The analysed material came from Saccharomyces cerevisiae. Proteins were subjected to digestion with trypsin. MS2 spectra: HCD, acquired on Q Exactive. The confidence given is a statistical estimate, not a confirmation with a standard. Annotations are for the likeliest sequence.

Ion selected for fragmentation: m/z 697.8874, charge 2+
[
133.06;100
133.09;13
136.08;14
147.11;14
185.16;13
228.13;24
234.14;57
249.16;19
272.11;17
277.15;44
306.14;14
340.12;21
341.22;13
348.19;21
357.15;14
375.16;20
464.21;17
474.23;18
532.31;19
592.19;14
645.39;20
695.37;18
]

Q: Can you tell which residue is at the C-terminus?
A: That is asparagine (N).

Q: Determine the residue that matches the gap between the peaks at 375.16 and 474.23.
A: The residue mass of valine (V) is 99.07, which matches the gap of 99.07.

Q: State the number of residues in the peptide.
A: It contains 13 residues.

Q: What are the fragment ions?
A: 133.06 (y1 +N), 375.16 (y4 +QGG), 474.23 (y5 +V), 277.15 (b2 +YL), 348.19 (b3 +A), 695.37 (b6 +AYL), 357.15 (y4-H2O), 249.16 (a2), 228.13 (int. VQ), 306.14 (int. AAY), 136.08 (immonium Y)

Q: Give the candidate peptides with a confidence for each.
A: YLAAYLLLVQGGN
Match probability: 99%

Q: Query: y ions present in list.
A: y1, y4 and y5.

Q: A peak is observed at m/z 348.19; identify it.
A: For m/z 348.19, the assignment is b3: the first 3 residues (YLA), charge 1+.

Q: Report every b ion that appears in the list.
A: b2, b3 and b6.